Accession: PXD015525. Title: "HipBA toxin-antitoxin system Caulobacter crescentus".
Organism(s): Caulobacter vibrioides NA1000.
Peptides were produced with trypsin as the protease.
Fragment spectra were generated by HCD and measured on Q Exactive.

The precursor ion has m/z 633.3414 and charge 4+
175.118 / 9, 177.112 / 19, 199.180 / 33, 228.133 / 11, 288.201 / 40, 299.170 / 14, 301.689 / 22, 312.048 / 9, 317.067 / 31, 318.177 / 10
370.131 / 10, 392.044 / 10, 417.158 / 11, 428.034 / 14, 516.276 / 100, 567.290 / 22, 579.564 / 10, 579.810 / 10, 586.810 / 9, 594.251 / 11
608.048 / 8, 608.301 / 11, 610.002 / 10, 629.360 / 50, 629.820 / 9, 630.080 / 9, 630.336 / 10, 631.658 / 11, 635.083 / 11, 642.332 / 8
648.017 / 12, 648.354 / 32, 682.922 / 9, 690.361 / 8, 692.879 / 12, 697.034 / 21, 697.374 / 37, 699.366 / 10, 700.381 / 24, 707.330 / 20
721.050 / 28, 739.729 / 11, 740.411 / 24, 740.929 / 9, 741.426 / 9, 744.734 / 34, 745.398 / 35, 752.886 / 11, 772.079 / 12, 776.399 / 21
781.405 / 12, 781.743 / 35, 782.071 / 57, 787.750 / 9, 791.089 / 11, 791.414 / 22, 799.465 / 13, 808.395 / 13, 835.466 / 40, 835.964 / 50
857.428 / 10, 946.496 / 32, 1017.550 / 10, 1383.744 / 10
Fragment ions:
* 318.177 = y4
* 516.276 = y6
* 629.360 = y7
* 799.465 = y9
* 946.496 = y10
* 1017.550 = y11
* 721.050 = y22(3+)
* 744.734 = y23(3+)
* 299.170 = b3
* 776.399 = b24(3+)
* 857.428 = b17-18(2+)
* 228.133 = AGV internal
Possible peptides:
#1 GLQAGVIHELLTGHSAM(ox)AVLPTGGGK (0.90)
Theoretical neutral mass: 2529.3373 Da; Precursor error: -0.3 ppm; Intensity explained: 27%; Cleavages seen: 9 of 25; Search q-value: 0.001; Protein match: DNA helicase RecQ (CCNA_03578, A0A0H3CDG4); Neutral mass: 2529.336 Da; Residues the ladder does not order: G1-Q3, G5-S15, A18-V19, P21-T22, G25-K26